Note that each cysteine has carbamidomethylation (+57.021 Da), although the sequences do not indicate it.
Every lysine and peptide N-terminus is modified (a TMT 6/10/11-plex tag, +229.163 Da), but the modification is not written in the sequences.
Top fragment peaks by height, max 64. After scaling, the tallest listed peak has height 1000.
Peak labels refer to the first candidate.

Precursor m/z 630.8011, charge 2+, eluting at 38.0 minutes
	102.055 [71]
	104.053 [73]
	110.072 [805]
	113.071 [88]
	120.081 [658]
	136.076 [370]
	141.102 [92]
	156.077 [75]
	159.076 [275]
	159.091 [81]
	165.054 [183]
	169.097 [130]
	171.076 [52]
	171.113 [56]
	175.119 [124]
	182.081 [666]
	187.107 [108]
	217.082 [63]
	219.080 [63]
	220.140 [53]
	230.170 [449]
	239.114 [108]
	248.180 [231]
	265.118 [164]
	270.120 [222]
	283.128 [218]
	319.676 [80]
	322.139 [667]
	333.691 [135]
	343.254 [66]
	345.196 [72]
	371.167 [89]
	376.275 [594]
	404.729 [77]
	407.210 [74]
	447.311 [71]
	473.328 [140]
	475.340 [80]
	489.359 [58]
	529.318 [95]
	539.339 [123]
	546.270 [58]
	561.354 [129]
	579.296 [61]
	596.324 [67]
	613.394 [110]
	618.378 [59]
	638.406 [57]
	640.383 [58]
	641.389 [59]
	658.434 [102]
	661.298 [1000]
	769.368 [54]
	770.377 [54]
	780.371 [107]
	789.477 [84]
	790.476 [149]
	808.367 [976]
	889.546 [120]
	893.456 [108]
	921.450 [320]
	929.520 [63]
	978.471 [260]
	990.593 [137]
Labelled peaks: 182.081 is y1, 283.128 is y2, 345.196 is b1, 546.270 is b3, 661.298 is b4, 808.367 is b5, 921.450 is b6, 978.471 is b7, 265.118 is y2-H2O, 322.139 is y3-H2O, 780.371 is a5, 893.456 is a6, 159.076 is GT internal, 171.113 is LG internal, 120.081 is immonium F, 136.076 is immonium Y, 230.170 is intact tag
Candidate sequences:
- DNSDFLGTY (0.99)
PTMs: only the fixed ones; Monoisotopic mass: 1259.5873 Da; Error: +0.3 ppm; Bonds covered: 7 of 8; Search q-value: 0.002; Source protein: HAMP domain-containing protein (E8L03_17095, A0ABX6NIQ4); Location: 114-122; Species: Oceanidesulfovibrio marinus; Measured neutral mass: 1259.588 Da; Specificity: one end was not made by the enzyme

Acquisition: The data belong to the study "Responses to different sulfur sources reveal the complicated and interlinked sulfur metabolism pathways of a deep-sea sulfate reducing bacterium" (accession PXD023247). The sample analysed here came from Oceanidesulfovibrio marinus. The sample: run type: fraction series; strain: CS1; material: cells. Digested with trypsin. The fragmentation method was HCD, and the measurements were made on Q Exactive Plus.